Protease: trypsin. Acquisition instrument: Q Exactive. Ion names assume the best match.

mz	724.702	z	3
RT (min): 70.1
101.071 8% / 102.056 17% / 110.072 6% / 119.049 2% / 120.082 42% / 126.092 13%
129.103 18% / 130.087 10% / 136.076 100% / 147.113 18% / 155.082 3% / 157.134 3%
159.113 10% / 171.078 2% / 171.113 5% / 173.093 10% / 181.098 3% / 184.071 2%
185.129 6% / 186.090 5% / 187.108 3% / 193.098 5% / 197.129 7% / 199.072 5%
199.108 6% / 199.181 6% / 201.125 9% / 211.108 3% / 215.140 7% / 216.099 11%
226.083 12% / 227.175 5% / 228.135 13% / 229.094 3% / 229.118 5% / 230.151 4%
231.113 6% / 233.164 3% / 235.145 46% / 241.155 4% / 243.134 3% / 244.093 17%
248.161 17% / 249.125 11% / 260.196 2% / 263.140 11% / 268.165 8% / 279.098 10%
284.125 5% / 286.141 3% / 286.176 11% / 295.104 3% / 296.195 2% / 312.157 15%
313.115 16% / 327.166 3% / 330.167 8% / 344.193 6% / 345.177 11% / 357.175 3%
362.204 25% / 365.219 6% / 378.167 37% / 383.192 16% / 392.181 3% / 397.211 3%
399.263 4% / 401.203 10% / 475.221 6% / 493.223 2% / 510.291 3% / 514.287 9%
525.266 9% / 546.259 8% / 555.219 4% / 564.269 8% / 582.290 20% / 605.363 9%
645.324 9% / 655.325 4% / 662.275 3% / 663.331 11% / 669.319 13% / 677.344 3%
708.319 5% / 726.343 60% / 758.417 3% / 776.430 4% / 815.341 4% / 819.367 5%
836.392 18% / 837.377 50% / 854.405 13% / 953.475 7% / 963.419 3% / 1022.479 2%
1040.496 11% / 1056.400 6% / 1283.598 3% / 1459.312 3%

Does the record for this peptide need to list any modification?
No reportable modification.

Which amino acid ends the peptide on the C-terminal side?
K = lysine.

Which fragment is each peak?
ion	m/z
y1	147.113
y2	248.161
y3	362.204
y4	525.266
y5	582.290
y6	669.319
y7	726.343
y8	854.405
y9	953.475
y10	1040.496
y12	1283.598
b2	263.140
b3	378.167
b6	663.331
b7	776.430
y1-18	129.103
y1-17	130.087
y2-18	230.151
y3-18	344.193
y3-17	345.177
y3-17(2+)	173.093
y5-18	564.269
y8-18	836.392
y8-17	837.377
y10-18	1022.479
b6-18	645.324
b7-18	758.417
a2	235.145
int AL-28	157.134
int SV-28	159.113
int AL	185.129
int QG	186.090
int SV	187.108
int LT-18	197.129
int LL-28	199.181
int DL-28	201.125
int LT	215.140
int NT	216.099
int NE-18	226.083
int LL	227.175
int LN	228.135
int DL	229.118
int NE	244.093
int LTA-18	268.165
int YD	279.098
int LTA	286.176
int DLT-18	312.157
int DLT	330.167
int LNE	357.175
int YDL	392.181
int LTAL	399.263
int DLTA	401.203
Q immonium	101.071
E immonium	102.056
Y immonium	136.076

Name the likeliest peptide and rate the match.
VYDLTALLNESVQGSGYNTK
ID confidence: secure